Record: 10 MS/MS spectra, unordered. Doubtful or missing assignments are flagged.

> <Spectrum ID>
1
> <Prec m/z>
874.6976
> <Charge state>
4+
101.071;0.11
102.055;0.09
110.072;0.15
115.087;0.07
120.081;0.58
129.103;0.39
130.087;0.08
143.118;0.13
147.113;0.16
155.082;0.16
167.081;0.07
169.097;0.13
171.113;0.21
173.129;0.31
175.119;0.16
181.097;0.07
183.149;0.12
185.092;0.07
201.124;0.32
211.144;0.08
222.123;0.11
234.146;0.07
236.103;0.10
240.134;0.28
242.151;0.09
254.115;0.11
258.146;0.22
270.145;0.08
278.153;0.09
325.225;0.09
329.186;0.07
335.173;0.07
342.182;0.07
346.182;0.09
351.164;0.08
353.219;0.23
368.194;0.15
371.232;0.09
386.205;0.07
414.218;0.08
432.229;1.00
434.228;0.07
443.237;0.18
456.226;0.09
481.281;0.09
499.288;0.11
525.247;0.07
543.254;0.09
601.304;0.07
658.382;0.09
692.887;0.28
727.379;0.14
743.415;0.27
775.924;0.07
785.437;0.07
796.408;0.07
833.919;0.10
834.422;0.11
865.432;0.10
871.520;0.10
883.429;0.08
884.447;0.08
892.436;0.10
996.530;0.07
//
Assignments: nothing assigned
Assignment: unknown
Precursor neutral mass: 3494.761 Da

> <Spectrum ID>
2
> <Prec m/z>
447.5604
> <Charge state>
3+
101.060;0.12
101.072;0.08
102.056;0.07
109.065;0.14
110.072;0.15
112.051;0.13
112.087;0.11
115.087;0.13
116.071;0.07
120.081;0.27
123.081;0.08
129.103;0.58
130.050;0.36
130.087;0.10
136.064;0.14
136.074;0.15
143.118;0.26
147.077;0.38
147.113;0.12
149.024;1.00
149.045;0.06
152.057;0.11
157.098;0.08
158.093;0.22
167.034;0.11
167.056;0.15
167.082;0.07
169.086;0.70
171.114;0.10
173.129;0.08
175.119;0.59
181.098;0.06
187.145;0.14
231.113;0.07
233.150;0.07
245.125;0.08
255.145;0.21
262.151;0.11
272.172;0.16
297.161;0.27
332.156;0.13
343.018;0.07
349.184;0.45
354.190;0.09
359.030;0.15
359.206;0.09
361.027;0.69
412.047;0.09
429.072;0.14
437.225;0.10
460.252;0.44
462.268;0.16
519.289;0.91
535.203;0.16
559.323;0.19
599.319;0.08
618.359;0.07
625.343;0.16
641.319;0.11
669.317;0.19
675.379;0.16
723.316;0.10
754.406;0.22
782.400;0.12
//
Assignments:
- R-NH3 immonium, 112.087
- y1-NH3+, 158.093
- y1+, 175.119
- y2-NH3+, 245.125
- y2+, 262.151
- y3-NH3+, 332.156
- y3+, 349.184
- b4-H3PO4+, 354.190
- y4+, 462.268
- y5+, 519.289
- b5-H2O+, 535.203
- y6+, 618.359
- b7-H3PO4+, 625.343
- y7+, 675.379
- b7+, 723.316
Assignment: GRS[+79.9663]ATLGVGISSR (85%) / GRSAT[+79.9663]LGVGISSR (10%)
The fragments leave the site open.
Theoretical neutral mass: 1339.6609 Da; Error: -1.2 ppm; Share of listed intensity explained: 27%; Precursor neutral mass: 1339.659 Da

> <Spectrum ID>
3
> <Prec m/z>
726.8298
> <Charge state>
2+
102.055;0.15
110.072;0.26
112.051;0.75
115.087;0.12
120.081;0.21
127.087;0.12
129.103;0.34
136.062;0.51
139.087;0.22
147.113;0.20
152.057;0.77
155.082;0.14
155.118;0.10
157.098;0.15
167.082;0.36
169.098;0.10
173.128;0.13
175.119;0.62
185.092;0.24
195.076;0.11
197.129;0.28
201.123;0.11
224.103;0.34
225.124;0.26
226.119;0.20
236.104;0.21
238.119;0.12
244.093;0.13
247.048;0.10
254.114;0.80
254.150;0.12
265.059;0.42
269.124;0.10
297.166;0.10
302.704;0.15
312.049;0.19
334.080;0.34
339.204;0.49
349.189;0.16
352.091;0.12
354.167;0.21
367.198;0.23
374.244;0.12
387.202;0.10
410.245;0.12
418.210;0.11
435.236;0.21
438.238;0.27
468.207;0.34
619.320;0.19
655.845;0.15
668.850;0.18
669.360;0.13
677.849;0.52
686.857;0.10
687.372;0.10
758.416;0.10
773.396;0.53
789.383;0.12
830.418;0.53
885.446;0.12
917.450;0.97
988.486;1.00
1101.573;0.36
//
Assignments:
- internal GP-CO, 127.087
- internal GP, 155.082
- internal PS-CO, 157.098
- b2-H3PO4+, 167.082
- internal SL-CO, 173.128
- y1+, 175.119
- internal PS, 185.092
- internal SL, 201.123
- b2-H2O+, 247.048
- b3-H3PO4+, 254.114
- b2+, 265.059
- b3-H2O+, 334.080
- b3+, 352.091
- b4-H3PO4+, 367.198
- y7++, 387.202
- y3-NH3+, 418.210
- y3+, 435.236
- b5-H3PO4+, 438.238
- y5+, 619.320
- precursor-H3PO4++, 677.849
- y7+, 773.396
- y8+, 830.418
- y9+, 917.450
- y10+, 988.486
- y11+, 1101.573
Assignment: S[+79.9663]PSLASGPGPSPYR (80%) / SPS[+79.9663]LASGPGPSPYR (15%)
The fragments leave the site open.
Precursor neutral mass: 1451.645 Da

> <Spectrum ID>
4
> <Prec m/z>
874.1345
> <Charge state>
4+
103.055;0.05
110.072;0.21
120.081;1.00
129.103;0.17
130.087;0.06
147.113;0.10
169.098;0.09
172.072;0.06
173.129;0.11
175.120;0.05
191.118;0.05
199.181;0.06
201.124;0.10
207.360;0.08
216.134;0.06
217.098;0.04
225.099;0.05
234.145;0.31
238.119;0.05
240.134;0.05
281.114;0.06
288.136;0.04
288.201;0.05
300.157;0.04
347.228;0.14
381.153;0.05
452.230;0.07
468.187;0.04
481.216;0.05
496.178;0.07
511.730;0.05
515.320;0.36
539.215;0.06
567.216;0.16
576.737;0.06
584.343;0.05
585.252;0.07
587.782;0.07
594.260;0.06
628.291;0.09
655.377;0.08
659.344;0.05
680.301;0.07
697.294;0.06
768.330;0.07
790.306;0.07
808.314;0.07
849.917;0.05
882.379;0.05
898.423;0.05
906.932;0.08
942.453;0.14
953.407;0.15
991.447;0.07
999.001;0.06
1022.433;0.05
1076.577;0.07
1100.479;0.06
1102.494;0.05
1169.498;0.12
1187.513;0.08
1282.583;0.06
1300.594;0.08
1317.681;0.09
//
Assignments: nothing assigned
Assignment: no reliable match
Precursor neutral mass: 3492.509 Da

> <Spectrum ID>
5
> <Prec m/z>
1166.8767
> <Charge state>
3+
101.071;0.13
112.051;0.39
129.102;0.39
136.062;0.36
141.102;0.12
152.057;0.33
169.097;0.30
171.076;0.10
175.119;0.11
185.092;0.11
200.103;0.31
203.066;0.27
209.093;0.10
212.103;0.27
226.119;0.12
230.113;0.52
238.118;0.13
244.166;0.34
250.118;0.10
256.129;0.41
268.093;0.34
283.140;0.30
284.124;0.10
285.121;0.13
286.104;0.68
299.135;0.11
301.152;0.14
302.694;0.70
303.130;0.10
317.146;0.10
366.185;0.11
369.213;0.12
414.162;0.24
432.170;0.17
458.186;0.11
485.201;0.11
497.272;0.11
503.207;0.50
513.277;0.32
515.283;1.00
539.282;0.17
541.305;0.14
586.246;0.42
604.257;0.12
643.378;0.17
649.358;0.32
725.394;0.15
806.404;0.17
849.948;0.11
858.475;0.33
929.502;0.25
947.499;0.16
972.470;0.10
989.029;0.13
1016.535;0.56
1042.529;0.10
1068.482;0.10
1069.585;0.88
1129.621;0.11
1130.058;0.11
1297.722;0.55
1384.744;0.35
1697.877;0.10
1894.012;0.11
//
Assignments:
- Q immonium, 101.071
- y1-H2O+, 129.102
- internal PA-CO, 141.102
- internal PA, 169.097
- internal PS, 185.092
- internal QA, 200.103
- b2+, 203.066
- internal TQ-H2O, 212.103
- internal TQ, 230.113
- internal PSA-H2O, 238.118
- y2+, 244.166
- internal PSA, 256.129
- internal TQA-H2O, 283.140
- b3-H2O+, 286.104
- internal STQ-H2O, 299.135
- internal TQA, 301.152
- internal STQ, 317.146
- internal PSAL, 369.213
- b4-H2O+, 414.162
- b4+, 432.170
- b5-H2O+, 485.201
- y5-H2O+, 497.272
- b5+, 503.207
- y5+, 515.283
- b6-H2O+, 586.246
- b6+, 604.257
- y6+, 643.378
- y13++, 649.358
- y8+, 858.475
- y9+, 929.502
- y19++, 947.499
- b10+, 972.470
- y20-H3PO4++, 989.029
- y10+, 1016.535
- y11+, 1129.621
- y22++, 1130.058
- y13+, 1297.722
- y14+, 1384.744
- y17+, 1697.877
- y19+, 1894.012
Assignment: DSTQATPSALST[+79.9663]PST[+79.9663]PVNAQSPALSASQKPSSPK (45%) / DSTQATPSALS[+79.9663]TPST[+79.9663]PVNAQSPALSASQKPSSPK (30%) / DSTQATPS[+79.9663]ALSTPST[+79.9663]PVNAQSPALSASQKPSSPK (5%)
The fragments leave the site open.
Precursor neutral mass: 3497.608 Da

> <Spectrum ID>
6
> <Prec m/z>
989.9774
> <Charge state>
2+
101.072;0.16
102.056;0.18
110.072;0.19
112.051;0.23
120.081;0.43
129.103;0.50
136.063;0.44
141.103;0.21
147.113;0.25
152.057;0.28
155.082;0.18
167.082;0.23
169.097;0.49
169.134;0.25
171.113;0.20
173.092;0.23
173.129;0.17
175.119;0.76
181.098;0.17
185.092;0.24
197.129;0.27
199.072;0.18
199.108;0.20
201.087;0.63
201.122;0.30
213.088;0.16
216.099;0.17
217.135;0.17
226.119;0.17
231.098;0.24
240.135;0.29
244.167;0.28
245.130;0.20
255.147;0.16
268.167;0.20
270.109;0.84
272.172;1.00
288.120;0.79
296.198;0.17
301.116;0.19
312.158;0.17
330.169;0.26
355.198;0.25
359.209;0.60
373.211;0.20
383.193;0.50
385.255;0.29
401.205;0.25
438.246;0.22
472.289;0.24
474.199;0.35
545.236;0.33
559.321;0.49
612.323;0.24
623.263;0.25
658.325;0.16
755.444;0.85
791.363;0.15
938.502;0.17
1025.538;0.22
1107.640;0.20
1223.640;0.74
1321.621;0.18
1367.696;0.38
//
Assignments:
- E immonium, 102.056
- internal SP-H2O, 167.082
- internal PV-CO, 169.134
- internal LG, 171.113
- a2+, 173.092
- internal SL-CO, 173.129
- y1+, 175.119
- internal PT-H2O, 181.098
- internal SP, 185.092
- internal PV, 197.129
- internal PT, 199.108
- b2+, 201.087
- internal SL, 201.122
- y2-NH3+, 255.147
- b3-H2O+, 270.109
- y2+, 272.172
- b3+, 288.120
- internal ESL-H2O, 312.158
- internal ESL, 330.169
- internal LGSP, 355.198
- y3+, 359.209
- a4+, 373.211
- b4-H2O+, 383.193
- b4+, 401.205
- y4+, 472.289
- y5+, 559.321
- y13-H3PO4++, 612.323
- y7+, 755.444
- y10-H3PO4+, 938.502
- y11-H3PO4+, 1025.538
- y13-H3PO4+, 1223.640
- y13+, 1321.621
- y15-H3PO4+, 1367.696
Assignment: AESLLGSPTSGGS[+79.9663]PVSLSPR (95%)
Theoretical neutral mass: 1977.9409 Da; Error: -0.3 ppm; Share of listed intensity explained: 62%; Precursor neutral mass: 1977.940 Da

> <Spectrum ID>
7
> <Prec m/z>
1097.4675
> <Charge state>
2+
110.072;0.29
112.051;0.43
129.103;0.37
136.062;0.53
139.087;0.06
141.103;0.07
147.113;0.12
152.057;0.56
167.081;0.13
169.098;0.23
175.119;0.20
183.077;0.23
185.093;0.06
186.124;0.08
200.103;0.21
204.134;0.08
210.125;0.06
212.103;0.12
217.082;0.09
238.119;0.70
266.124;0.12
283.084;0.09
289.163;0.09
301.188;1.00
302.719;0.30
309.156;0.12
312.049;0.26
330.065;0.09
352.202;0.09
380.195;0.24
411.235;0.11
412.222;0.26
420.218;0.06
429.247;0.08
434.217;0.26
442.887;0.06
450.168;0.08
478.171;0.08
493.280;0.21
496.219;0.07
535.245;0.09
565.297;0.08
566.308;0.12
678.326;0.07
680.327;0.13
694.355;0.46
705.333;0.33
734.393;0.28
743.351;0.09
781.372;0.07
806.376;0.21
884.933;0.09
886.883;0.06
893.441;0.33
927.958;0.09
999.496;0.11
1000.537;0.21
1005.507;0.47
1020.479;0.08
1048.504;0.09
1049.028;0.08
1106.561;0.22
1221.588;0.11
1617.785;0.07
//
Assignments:
- H immonium, 110.072
- y1-H2O+, 129.103
- y1+, 147.113
- y2-H2O+, 186.124
- y2+, 204.134
- b3-H3PO4+, 212.103
- y3+, 301.188
- b4-H3PO4+, 309.156
- b5-H3PO4+, 380.195
- y4-H2O+, 411.235
- y4-NH3+, 412.222
- y4+, 429.247
- internal PAHQ, 434.217
- b5+, 478.171
- b6-H3PO4+, 493.280
- y5+, 566.308
- y7+, 734.393
- y18-H3PO4++, 893.441
- y10+, 1005.507
- y11+, 1106.561
- y12+, 1221.588
- y16-H3PO4+, 1617.785
Assignment: AAS[+79.9663]PALS[+79.9663]DVDTPSSPAHQPGK with an M+1 precursor (99%)
Theoretical neutral mass: 2191.9188 Da; Share of listed intensity explained: 41%; Precursor neutral mass: 2192.920 Da (M+1 peak)

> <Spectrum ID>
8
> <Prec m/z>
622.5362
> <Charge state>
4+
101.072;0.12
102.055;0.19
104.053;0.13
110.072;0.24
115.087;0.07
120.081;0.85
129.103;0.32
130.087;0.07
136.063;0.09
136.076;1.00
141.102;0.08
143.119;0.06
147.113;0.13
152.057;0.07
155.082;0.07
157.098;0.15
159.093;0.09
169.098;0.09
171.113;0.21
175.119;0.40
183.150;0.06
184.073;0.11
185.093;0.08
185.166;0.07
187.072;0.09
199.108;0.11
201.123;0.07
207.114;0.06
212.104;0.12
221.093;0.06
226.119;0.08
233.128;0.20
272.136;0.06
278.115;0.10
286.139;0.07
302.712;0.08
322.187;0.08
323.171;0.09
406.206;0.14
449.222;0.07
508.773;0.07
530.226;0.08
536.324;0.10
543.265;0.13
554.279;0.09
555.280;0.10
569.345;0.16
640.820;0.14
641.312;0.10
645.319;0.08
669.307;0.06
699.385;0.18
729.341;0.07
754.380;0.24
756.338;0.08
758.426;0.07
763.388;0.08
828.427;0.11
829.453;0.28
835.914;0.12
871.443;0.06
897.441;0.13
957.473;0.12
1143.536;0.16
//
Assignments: nothing assigned
Assignment: none found
Precursor neutral mass: 2486.116 Da

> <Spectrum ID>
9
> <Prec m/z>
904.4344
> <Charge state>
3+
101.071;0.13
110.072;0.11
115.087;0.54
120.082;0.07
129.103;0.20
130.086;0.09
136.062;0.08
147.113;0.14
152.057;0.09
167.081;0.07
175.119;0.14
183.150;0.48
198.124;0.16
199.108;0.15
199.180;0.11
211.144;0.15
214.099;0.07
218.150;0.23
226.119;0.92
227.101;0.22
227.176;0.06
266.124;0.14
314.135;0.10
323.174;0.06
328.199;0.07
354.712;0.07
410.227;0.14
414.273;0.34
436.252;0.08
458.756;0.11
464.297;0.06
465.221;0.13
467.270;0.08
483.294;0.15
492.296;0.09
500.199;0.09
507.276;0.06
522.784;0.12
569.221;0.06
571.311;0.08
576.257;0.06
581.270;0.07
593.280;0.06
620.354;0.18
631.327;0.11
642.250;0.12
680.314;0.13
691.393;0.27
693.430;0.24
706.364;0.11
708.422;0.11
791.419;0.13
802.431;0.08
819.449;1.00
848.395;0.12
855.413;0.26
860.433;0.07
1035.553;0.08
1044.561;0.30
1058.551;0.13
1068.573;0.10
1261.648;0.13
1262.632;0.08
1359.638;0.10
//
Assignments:
- Q immonium, 101.071
- H immonium, 110.072
- y1-H2O+, 129.103
- y1-NH3+, 130.086
- y1+, 147.113
- internal PL-CO, 183.150
- internal QP-CO, 198.124
- internal PE-CO, 199.108
- a2+, 199.180
- internal PL, 211.144
- y2+, 218.150
- internal QP, 226.119
- internal PE, 227.101
- b2+, 227.176
- internal QH, 266.124
- internal PES, 314.135
- internal PQP, 323.174
- b7++, 410.227
- y4+, 414.273
- internal PQPL, 436.252
- b8++, 458.756
- a4+, 464.297
- internal QHQA, 465.221
- y5-H3PO4+, 483.294
- b4+, 492.296
- internal PESAD, 500.199
- internal LQHQ, 507.276
- b9++, 522.784
- b10++, 571.311
- y5+, 581.270
- b5+, 620.354
- y13-H3PO4++, 680.314
- b6+, 691.393
- y7-H3PO4+, 693.430
- b7+, 819.449
- y8-H3PO4+, 860.433
- b9+, 1044.561
Assignment: ILQHQAQPQPLPESADS[+79.9663]PLS[+79.9663]PVAK (95%)
Theoretical neutral mass: 2710.2769 Da; Error: +1.7 ppm; Share of listed intensity explained: 70%; Precursor neutral mass: 2710.281 Da

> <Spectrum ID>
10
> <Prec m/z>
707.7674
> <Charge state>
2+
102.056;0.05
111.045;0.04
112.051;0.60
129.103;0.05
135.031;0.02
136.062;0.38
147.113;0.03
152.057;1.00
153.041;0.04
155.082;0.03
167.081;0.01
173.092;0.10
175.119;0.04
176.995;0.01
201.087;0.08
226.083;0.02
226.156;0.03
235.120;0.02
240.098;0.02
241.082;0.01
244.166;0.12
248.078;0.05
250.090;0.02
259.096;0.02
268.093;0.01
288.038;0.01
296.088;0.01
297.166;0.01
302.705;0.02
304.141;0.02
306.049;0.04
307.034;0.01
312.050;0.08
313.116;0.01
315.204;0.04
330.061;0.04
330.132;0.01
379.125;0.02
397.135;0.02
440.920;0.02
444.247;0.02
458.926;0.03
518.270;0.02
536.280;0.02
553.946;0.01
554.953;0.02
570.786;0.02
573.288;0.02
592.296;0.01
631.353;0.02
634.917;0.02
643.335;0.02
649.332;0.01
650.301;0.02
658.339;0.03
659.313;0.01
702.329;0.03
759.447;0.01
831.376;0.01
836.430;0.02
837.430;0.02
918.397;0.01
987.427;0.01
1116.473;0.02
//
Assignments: nothing assigned
Assignment: none found
Precursor neutral mass: 1413.520 Da

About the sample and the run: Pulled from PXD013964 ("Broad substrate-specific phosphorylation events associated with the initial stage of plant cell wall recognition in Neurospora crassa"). This one is from Neurospora crassa. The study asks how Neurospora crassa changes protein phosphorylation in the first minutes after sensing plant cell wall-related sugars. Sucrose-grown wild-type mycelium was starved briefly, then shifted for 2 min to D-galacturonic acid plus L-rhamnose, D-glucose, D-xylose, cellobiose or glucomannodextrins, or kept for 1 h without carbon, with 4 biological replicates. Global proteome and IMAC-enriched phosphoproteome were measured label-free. Mycelia lysed, reduced, alkylated, trypsin digested, C18 desalted; 200 µg peptides enriched for phosphopeptides by Fe3+-NTA IMAC; label-free LC-MS/MS on Q Exactive (HF) for global and phospho-proteome.